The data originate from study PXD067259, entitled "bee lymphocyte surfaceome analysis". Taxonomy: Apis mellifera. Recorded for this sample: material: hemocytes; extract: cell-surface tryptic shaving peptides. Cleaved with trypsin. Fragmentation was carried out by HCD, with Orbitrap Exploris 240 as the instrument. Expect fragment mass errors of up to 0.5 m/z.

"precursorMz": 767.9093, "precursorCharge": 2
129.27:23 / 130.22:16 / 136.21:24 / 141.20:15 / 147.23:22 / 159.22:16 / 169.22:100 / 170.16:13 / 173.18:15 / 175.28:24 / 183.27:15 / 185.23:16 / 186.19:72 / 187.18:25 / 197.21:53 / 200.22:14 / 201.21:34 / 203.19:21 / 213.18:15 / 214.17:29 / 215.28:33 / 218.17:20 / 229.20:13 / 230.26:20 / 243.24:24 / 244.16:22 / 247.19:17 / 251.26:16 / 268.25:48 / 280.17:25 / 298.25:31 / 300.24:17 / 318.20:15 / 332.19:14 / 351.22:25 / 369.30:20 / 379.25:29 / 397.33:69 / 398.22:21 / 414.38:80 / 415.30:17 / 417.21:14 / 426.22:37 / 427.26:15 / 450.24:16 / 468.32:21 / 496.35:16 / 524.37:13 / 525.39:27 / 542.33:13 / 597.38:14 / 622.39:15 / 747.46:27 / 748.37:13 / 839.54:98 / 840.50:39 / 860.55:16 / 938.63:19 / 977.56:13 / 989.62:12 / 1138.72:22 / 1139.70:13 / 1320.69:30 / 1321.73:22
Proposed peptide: EAPVAEVPAEQPVAK
Probability: 99%
Modified residues: none | Mass error: +0.1 ppm | Intensity explained: 44% | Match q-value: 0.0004 | From protein: Neurofilament heavy polypeptide (LOC725960, A0A7M7FZR7) | Species: Apis mellifera | Observed mass: 1533.804 Da | Peptide ends: one end was not made by the enzyme | Stretches of unproven order: E1-A2, P8-E10, P12-V13
Ions assigned: 129.27 -> y(1)-H2O, 147.23 -> y(1), 173.18 -> a(2), 200.22 -> y(2)-H2O, 201.21 -> b(2), 218.17 -> y(2), 280.17 -> b(3)-H2O, 298.25 -> b(3), 300.24 -> y(3)-NH3, 369.30 -> a(4), 379.25 -> b(4)-H2O, 397.33 -> b(4), 398.22 -> b(4) isotope, 414.38 -> y(4), 415.30 -> y(4) isotope, 450.24 -> b(5)-H2O, 468.32 -> b(5), 524.37 -> y(5)-H2O, 525.39 -> y(5)-NH3 or y(10)-H2O^2+, 542.33 -> y(5), 597.38 -> b(6), 839.54 -> y(8), 840.50 -> y(8) isotope, 938.63 -> y(9), 1138.72 -> y(11), 1139.70 -> y(11) isotope